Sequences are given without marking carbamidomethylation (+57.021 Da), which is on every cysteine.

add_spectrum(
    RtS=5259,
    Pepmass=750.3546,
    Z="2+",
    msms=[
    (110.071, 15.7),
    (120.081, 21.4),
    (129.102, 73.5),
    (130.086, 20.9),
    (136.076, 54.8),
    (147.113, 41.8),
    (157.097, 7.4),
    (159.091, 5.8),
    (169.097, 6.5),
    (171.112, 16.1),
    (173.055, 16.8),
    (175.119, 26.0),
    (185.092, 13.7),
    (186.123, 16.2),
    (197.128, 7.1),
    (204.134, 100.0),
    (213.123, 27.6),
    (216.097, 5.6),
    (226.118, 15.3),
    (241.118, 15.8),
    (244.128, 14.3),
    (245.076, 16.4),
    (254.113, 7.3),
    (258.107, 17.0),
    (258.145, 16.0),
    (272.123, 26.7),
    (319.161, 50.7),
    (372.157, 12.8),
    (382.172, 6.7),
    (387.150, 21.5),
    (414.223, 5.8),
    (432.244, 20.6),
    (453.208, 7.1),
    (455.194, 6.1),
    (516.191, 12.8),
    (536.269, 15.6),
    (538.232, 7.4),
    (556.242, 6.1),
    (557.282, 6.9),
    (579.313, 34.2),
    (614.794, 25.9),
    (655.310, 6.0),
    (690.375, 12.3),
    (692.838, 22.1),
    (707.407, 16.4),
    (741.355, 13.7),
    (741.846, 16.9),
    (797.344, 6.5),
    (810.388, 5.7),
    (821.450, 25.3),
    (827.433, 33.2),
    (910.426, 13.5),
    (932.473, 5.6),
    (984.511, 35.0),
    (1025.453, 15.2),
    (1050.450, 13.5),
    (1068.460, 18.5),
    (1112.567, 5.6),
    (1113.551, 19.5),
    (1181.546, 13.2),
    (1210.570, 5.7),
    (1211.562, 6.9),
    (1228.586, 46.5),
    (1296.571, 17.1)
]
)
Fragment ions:
147.113 y1 +K
204.134 y2 +G
319.161 y3 +D
432.244 y4 +I
579.313 y5 +F
707.407 y6 +K
821.450 y7 +N
984.511 y8 +Y
1113.551 y9 +E
557.282 y9²⁺
1228.586 y10 +D
614.794 y10²⁺
692.838 y12²⁺ +GV
173.055 b2 +DG
272.123 b3 +V
387.150 b4 +D
516.191 b5 +E
1068.460 b9
1181.546 b10 +I
1296.571 b11 +D
129.102 y1-H2O
130.086 y1-NH3
186.123 y2-H2O
690.375 y6-NH3
1210.570 y10-H2O
1211.562 y10-NH3
254.113 b3-H2O
1050.450 b9-H2O
244.128 a3
741.846 precursor-NH3²⁺
157.097 internal GV
245.076 internal DE
120.081 imm F
136.076 imm Y
ID: DGVDEYNKFIDGK
How sure: almost certain, 99%
Mods: none
Monoisotopic mass: 1498.6940 Da
Precursor mass error: +0.4 ppm
Bond coverage: 12 of 12
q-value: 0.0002
Order taken from the database: none

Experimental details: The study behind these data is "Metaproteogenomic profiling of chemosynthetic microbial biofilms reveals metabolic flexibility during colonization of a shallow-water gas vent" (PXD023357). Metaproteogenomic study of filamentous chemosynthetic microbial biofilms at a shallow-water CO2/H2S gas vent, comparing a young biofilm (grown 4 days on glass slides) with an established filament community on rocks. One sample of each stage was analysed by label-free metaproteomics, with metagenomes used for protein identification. The digestion used trypsin.